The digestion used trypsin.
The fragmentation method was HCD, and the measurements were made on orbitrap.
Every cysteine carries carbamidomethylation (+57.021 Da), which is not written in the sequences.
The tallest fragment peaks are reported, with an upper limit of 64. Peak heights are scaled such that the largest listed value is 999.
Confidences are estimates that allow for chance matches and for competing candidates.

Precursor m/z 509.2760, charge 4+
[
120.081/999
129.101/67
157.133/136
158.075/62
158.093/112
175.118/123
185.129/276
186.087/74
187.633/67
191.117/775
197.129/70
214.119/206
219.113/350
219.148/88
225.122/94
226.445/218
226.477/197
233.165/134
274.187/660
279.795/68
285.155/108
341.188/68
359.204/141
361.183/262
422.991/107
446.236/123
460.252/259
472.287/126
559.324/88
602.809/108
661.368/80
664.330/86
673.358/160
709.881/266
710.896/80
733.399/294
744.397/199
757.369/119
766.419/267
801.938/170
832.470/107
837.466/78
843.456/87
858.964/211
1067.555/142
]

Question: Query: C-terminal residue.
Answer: R, arginine.

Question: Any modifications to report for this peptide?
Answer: None.

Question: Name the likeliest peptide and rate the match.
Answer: AFVNALTLHSHVANIGDVR (firm)

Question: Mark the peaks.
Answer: Imm-F 120.08 | a2 191.12 | y2 274.19 | b2 219.11 | int(AL) 185.13 | y14²⁺ 766.42 | y13²⁺ 709.88 | y16²⁺ 858.96 | int(VN) 214.12 | y7 744.40 | y15²⁺ 801.94 | y6 673.36 | y10 1067.56 | int(AL-CO) 157.13 | y1 175.12 | y4 446.24 | y1-NH3 158.09 | y11²⁺ 602.81 | int(VNA) 285.16 | y5 559.32 | y8 843.46 | int(NA) 186.09

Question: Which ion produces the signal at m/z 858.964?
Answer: The ion observed at m/z 858.964 is y16²⁺. It represents the last 16 residues (NALTLHSHVANIGDVR), charge 2+.